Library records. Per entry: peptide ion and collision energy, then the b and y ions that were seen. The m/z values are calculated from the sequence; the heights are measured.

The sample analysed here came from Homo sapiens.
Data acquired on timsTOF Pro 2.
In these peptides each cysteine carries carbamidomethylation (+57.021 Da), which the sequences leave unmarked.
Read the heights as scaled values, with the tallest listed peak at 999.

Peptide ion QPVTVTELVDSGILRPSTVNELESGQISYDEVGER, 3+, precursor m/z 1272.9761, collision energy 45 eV
589.2940 570 (y5)
704.3210 476 (y6)
755.3934 562 (b7)
947.5176 546 (b18 2+)
954.4163 492 (y8)
962.4501 999 (y17 2+)
1067.5004 640 (y9)
1082.5729 687 (b10)
1105.0164 695 (y20 2+)
1252.5804 226 (y11)
1339.6124 593 (y12)
1646.8126 648 (y30 2+)

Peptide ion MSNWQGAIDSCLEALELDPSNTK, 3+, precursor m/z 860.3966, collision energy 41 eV
508.7666 999 (y9 2+)
519.2020 668 (b4)
546.2882 353 (y5)
661.3151 521 (y6)
774.3992 154 (y7)
775.3192 962 (b7)
888.4033 727 (b8)
903.4418 881 (y8)
1016.5259 353 (y9)
1087.5630 566 (y10)
1216.6056 683 (y11)

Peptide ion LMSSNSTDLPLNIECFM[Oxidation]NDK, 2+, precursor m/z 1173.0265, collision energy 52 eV
523.2181 842 (y4)
620.2708 435 (b6)
830.3171 675 (y6)
836.3455 721 (b8)
949.4295 823 (b9)
959.3597 462 (y7)
1072.4438 999 (y8)
1299.5708 407 (y10)
1396.6235 666 (y11)

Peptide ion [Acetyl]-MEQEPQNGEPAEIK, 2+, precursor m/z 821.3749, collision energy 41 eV
303.1009 364 (b2)
431.1595 271 (b3)
557.3293 999 (y5)
560.2021 302 (b4)
743.3934 168 (y7)
857.4363 288 (y8)
1082.5476 398 (y10)
1211.5902 319 (y11)
1339.6488 203 (y12)

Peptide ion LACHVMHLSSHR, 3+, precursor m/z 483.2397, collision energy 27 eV
300.1666 746 (y5 2+)
399.2099 33 (y3)
425.1966 432 (b7 2+)
482.2180 307 (b4)
486.2419 644 (y4)
552.2800 432 (y9 2+)
581.2864 406 (b5)
599.3260 326 (y5)
632.2953 359 (y10 2+)
667.8139 322 (y11 2+)
712.3269 307 (b6)
736.3849 487 (y6)
849.3858 673 (b7)
867.4254 999 (y7)

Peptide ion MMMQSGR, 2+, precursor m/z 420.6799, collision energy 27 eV
232.1404 53 (y2)
263.0883 78 (b2)
319.1725 67 (y3)
394.1287 50 (b3)
447.2310 249 (y4)
522.1873 58 (b4)
578.2715 999 (y5)
709.3120 508 (y6)

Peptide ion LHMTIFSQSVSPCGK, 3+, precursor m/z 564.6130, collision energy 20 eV
372.1991 438 (b6 2+)
461.2177 242 (y4)
475.2240 590 (y9 2+)
479.7444 197 (b8 2+)
523.2604 561 (b9 2+)
548.2497 644 (y5)
572.7946 580 (b10 2+)
596.3225 487 (b5)
616.3106 403 (b11 2+)
647.3181 577 (y6)
734.3502 999 (y7)
743.3909 503 (b6)
830.4229 219 (b7)
949.4407 316 (y9)
958.4815 119 (b8)
1045.5135 242 (b9)
1231.6140 177 (b11)

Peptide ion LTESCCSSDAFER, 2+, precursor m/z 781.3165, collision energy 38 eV
304.1616 640 (y2)
344.1816 293 (b3)
431.2137 142 (b4)
451.2299 387 (y3)
522.2671 273 (y4)
591.2443 526 (b5)
637.2940 230 (y5)
724.3260 279 (y6)
751.2750 299 (b6)
811.3581 999 (y7)
971.3887 188 (y8)
1131.4193 379 (y9)
1218.4514 259 (y10)
1347.4940 216 (y11)

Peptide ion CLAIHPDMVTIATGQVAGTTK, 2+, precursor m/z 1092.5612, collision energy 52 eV
274.1220 493 (b2)
345.1591 396 (b3)
458.2432 700 (b4)
477.2668 475 (y5)
576.3351 512 (y6)
595.3021 615 (b5)
692.3549 524 (b6)
761.4152 378 (y8)
807.3818 999 (b7)
862.4629 384 (y9)
1037.4907 500 (b9)
1138.5383 505 (b10)
1423.7073 165 (b13)

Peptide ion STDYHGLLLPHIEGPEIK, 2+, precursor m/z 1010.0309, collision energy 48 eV
486.2922 395 (y4)
543.3137 446 (y5)
661.2576 661 (b6)
672.3563 999 (y6)
774.3417 424 (b7)
887.4258 597 (b8)
1000.5098 690 (b9)
1019.5520 762 (y9)
1132.6361 367 (y10)
1245.7201 439 (y11)
1347.7056 230 (b12)
1476.7482 481 (b13)

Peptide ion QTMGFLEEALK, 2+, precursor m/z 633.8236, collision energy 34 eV
460.2766 142 (y4)
565.2439 524 (b5)
589.3192 660 (y5)
702.4033 574 (y6)
849.4716 801 (y7)
906.4931 999 (y8)
1037.5336 592 (y9)
1138.5813 154 (y10)

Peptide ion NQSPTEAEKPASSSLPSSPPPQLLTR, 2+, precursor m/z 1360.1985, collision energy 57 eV
657.2839 524 (b6)
824.4988 693 (y7)
921.5516 999 (y8)
985.4585 475 (b9)
1192.6685 419 (y11)
1305.7526 660 (y12)

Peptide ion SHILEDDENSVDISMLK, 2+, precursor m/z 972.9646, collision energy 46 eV
338.1823 600 (b3)
451.2664 420 (b4)
478.2694 536 (y4)
580.3090 296 (b5)
591.3535 999 (y5)
695.3359 266 (b6)
706.3804 553 (y6)
805.4488 716 (y7)
1053.4484 176 (b9)
1135.5664 352 (y10)
1239.5488 596 (b11)

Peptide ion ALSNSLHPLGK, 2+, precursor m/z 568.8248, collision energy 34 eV
414.2711 999 (y4)
473.2354 640 (b5)
551.3300 341 (y5)
586.3195 292 (b6)
751.4461 299 (y7)
865.4890 181 (y8)
952.5211 150 (y9)